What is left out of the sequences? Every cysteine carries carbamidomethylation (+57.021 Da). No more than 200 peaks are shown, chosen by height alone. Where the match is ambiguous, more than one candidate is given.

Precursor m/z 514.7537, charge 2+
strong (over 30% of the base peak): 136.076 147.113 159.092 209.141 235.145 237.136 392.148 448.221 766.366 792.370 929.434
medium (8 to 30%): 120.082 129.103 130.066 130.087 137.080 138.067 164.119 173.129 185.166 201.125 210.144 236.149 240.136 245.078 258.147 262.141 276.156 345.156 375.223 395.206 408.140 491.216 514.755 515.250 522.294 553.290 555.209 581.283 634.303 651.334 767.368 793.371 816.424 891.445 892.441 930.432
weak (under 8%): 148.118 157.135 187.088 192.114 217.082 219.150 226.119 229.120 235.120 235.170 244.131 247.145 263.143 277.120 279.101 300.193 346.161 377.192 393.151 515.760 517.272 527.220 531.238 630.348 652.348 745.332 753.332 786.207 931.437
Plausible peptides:
1. HVSAWWDK, probability 99%
Modifications: none | Calculated monoisotopic mass: 1027.4876 Da | Error: +5.1 ppm | Observed mass: 1027.493 Da
Peak identities: 209.141 a2, 237.136 b2, 792.370 y6, 159.092 Imm-W, 147.113 y1, 448.221 y3, 129.103 y1-H2O, 514.755 prec 2+, 262.141 y2, 130.087 y1-NH3, 345.156 SAW internal, 891.445 y7, 258.147 VSA internal, 793.371 y6 M+1, 581.283 b5, 210.144 a2 M+1, 634.303 y4, 240.136 VSA-H2O internal, 395.206 b4, 892.441 y7 M+1, 553.290 a5, 263.143 y2 M+1, 377.192 b4-H2O, 531.238 SAWW internal, 244.131 y2-H2O, 346.161 SAW internal M+1, 148.118 y1 M+1

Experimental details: Taxon: Arabidopsis thaliana. Conditions of this sample: strain: Col-0; genotype: wild type; material: seedlings (cotyledons); treatment: lincomycin; time: 6 days after sowing; extract: soluble protein fraction. Proteins were subjected to digestion with trypsin. Data acquired on Q Exactive.